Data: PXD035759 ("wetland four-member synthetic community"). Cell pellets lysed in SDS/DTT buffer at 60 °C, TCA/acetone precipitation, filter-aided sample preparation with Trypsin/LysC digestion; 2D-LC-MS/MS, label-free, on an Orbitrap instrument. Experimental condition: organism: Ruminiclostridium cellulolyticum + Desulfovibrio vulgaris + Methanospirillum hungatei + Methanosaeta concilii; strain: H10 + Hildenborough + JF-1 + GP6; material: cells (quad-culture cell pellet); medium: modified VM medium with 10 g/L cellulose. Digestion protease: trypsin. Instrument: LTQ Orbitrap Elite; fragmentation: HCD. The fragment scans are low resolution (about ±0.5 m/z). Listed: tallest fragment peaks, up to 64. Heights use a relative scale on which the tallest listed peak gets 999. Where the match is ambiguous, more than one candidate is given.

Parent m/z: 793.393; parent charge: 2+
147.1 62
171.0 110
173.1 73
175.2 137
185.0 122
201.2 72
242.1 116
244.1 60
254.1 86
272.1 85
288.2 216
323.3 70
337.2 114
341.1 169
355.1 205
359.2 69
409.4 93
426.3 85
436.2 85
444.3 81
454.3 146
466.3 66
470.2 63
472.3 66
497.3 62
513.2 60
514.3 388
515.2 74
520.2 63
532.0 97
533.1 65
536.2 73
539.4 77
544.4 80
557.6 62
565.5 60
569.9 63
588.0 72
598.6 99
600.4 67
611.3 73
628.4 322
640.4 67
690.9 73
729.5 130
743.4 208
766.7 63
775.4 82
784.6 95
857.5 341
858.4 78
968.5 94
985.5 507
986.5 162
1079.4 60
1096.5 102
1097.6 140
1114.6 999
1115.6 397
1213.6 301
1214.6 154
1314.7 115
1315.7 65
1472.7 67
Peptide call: IGTTVEQNDNPQ(deam)IR
Probability correct: 0.95
Modified residues: deamidation on Q12 | Formula: C65H108N20O26 | Calculated monoisotopic mass: 1584.7744 Da | Matched intensity: 70% | Bond coverage: 12 of 13 | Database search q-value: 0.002 | From protein: Large ribosomal subunit protein uL30 (rpmD, B8I7Z7) | Location: 31-44 | Order not fixed by the main ion series: P11-Q12
Assigned peaks:
  171.0 b2
  175.2 y1
  244.1 a3
  254.1 b3-H2O
  272.1 b3
  288.2 y2
  355.1 b4-H2O
  444.3 a5
  454.3 b5-H2O
  472.3 b5
  497.3 y4-NH3
  514.3 y4
  515.2 y4 isotope
  611.3 y5-NH3
  628.4 y5
  729.5 b7
  743.4 y6
  784.6 prec-H2O 2+
  857.5 y7
  858.4 y7 isotope
  968.5 y8-NH3
  985.5 y8
  986.5 y8 isotope
  1096.5 y9-H2O
  1097.6 y9-NH3
  1114.6 y9
  1115.6 y9 isotope
  1213.6 y10
  1214.6 y10 isotope
  1314.7 y11
  1315.7 y11 isotope
  1472.7 y13